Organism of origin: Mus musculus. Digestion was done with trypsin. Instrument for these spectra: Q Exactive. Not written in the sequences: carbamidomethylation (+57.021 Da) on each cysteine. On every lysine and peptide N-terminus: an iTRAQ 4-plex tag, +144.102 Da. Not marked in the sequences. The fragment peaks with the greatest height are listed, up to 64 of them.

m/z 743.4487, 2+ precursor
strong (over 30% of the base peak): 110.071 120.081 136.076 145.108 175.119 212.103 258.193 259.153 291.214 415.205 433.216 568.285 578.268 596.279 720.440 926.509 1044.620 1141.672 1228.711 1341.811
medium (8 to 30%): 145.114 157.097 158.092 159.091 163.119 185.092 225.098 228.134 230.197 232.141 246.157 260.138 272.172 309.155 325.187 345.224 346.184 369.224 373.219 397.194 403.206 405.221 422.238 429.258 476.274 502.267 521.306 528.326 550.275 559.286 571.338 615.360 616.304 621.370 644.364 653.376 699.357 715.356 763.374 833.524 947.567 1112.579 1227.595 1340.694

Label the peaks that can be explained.
175.12  y1
621.37  y5
720.44  y6
833.52  y7
947.57  y8
1044.62  y9
571.34  y10^2+
1228.71  y11
258.19  b1
345.22  b2
653.38  b5
1141.67  b9
158.09  y1-17
230.20  a1
309.16  int(PPN)
325.19  int(PNI)
422.24  int(PPNI)
521.31  int(PPNIV)
136.08  imm. Y
145.11  whole tag

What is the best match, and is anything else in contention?
LSPPNIVYIGLR
Confidence: firm
Runners-up: none close

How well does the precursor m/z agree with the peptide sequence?
Theory gives m/z 743.4491; the error is then -0.6 ppm.

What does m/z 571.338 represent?
The peak at m/z 571.338 belongs to y10^2+, i.e. the last 10 residues (PPNIVYIGLR), charge 2+.

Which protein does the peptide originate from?
Arginase-2, mitochondrial (Arg2, O08691), residues 188 to 199.

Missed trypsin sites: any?
No missed cleavages.